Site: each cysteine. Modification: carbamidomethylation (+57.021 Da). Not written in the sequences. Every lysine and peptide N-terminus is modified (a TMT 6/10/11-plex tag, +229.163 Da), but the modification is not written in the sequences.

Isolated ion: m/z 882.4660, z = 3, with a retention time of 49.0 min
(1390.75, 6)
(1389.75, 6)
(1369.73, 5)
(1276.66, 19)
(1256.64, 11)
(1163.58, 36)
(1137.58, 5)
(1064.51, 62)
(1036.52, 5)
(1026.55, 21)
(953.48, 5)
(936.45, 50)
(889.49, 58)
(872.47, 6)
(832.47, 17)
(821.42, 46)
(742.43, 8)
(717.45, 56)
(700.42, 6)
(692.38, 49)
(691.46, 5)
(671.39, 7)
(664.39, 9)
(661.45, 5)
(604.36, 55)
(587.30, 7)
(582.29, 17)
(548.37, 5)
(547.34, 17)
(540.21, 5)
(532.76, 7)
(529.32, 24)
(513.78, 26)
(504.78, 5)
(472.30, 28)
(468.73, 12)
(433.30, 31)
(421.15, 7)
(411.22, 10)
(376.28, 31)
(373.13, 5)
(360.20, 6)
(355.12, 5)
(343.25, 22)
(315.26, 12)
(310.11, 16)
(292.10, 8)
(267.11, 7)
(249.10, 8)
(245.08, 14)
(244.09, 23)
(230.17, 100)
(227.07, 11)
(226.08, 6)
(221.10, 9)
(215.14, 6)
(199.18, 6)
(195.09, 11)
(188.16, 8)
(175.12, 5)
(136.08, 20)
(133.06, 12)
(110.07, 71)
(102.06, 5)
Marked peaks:
376.28,y1 +K
433.30,y2 +G
547.34,y3 +N
604.36,y4 +G
717.45,y5 +L
832.47,y6 +D
889.49,y7 +G
1026.55,y8 +H
513.78,y8++
1256.64,y10 +TE
1369.73,y11 +I
343.25,b1 +I
472.30,b2 +E
529.32,b3 +G
692.38,b4 +Y
821.42,b5 +E
936.45,b6 +D
1064.51,b7 +Q
1163.58,b8 +V
1276.66,b9 +L
1389.75,b10 +I
700.42,y5-NH3
872.47,y7-NH3
504.78,y8-H2O++
1137.58,y9-H2O
315.26,a1
664.39,a4
1036.52,a7
195.09,int. HG
215.14,int. IT
227.07,int. ED-H2O
244.09,int. DQ
245.08,int. ED
249.10,int. EH-H2O
267.11,int. EH
310.11,int. HGD
355.12,int. EDQ-H2O
373.13,int. EDQ
102.06,E immonium
110.07,H immonium
136.08,Y immonium
230.17,cleaved tag
1390.75,b10 13C
Matches:
  IEGYEDQVLITEHGDLGNGK - almost certain, 99%
Chemical formula: C110[13C]8H187N27[15N]2O39
Matched intensity: 87%
Bonds covered: 18 of 19
Order not shown by the fragments: T11-E12

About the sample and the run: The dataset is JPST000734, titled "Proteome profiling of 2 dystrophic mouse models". The sample was taken from Mus musculus. Sample details: strain: C57BL/6 background; material: tibialis anterior muscle; health: mixed: healthy and Duchenne muscular dystrophy models; time: 16 weeks of age; multiplexed genotypes: wild type, mdx, mdx52 (3 mice each); fraction: IEF fraction 22. The digestion used trypsin. Instrument used: Q Exactive. Fragmentation used: HCD.